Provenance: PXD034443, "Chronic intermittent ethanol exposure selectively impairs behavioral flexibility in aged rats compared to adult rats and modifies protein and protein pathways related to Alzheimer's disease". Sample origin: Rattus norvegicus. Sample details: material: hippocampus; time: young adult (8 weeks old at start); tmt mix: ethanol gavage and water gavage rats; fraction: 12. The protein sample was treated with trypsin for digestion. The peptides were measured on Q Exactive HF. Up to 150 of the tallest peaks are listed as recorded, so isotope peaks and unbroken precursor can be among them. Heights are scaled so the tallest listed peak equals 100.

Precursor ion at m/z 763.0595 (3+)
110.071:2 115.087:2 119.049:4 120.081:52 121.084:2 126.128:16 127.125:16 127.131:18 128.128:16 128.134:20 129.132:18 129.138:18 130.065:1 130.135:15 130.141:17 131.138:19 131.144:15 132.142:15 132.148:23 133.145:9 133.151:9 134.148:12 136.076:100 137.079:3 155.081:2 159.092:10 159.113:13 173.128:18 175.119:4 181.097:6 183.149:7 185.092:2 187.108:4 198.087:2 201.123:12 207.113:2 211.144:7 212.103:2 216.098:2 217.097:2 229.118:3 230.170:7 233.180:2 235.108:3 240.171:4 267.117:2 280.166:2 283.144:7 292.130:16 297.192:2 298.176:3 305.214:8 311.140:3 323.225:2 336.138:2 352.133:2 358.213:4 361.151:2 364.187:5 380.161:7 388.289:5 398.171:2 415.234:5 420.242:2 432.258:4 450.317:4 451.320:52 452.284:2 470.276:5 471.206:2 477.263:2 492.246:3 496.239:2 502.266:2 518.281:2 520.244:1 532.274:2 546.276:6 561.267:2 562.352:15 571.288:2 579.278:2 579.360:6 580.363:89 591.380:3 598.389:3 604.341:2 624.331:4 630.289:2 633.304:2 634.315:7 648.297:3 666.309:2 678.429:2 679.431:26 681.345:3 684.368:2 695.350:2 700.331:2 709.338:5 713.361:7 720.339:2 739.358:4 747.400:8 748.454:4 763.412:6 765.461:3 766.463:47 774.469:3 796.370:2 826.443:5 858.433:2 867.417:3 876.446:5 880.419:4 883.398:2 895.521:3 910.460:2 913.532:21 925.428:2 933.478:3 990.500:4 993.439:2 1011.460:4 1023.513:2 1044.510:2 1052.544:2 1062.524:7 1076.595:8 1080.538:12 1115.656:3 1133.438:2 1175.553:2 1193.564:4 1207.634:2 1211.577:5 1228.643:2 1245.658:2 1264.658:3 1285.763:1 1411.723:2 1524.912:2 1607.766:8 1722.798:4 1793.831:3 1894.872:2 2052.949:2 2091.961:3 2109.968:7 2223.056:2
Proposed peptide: SLYQSSPLFGMYFSVEK(tmtpro), probability 0.90 / SIYQSSPLFGMYFSVEK(tmtpro), probability 0.10
Leucine and isoleucine cannot be told apart here.
PTMs: a TMTpro tag on K17
Monoisotopic mass: 2286.1567 Da
Share of listed intensity explained: 78%
Bond coverage: 14 of 16
Order taken from the database: S1-L2, P7-L8
Ions assigned for the first candidate:
- imm. F, 120.081
- imm. F isotope, 121.084
- reporter ion, 126.128
- reporter ion, 127.125
- reporter ion, 127.131
- reporter ion, 128.128
- reporter ion, 128.134
- reporter ion, 129.132
- reporter ion, 129.138
- reporter ion, 130.135
- reporter ion, 130.141
- reporter ion, 131.138
- reporter ion, 131.144
- reporter ion, 132.142
- reporter ion, 132.148
- reporter ion, 133.145
- reporter ion, 133.151
- reporter ion, 134.148
- imm. Y, 136.076
- imm. Y isotope, 137.079
- internal SV-CO, 159.113
- a2, 173.128
- internal PL-CO, 183.149
- internal SP, 185.092
- internal SV, 187.108
- internal QS-H2O, 198.087
- b2, 201.123
- internal FS-CO, 207.113
- internal PL, 211.144
- internal QS, 216.098
- internal FS-H2O, 217.097
- internal VE, 229.118
- internal FS, 235.108
- internal SPL-H2O, 280.166
- internal YF-CO, 283.144
- internal YQ, 292.130
- internal SPL, 298.176
- tag ion, 305.214
- internal YF, 311.140
- internal FGM, 336.138
- internal GMY, 352.133
- internal PLF, 358.213
- b3, 364.187
- internal YFS-H2O, 380.161
- internal YFS, 398.171
- internal PLFG, 415.234
- y1, 451.320
- b4, 492.246
- internal PLFGM, 546.276
- b5-H2O, 561.267
- y2-H2O, 562.352
- b5, 579.278
- y2, 580.363
- b6-H2O, 648.297
- b6, 666.309
- y3, 679.431
- internal PLFGMY, 709.338
- y4-H2O, 748.454
- y4, 766.463
- b8-H2O, 858.433
- b8, 876.446
- y5-H2O, 895.521
- y5, 913.532
- b9, 1023.513
- a10, 1052.544
- b10-H2O, 1062.524
- y6, 1076.595
- b10, 1080.538
- b11-H2O, 1193.564
- y7, 1207.634
- b11, 1211.577
- y8, 1264.658
- y9, 1411.723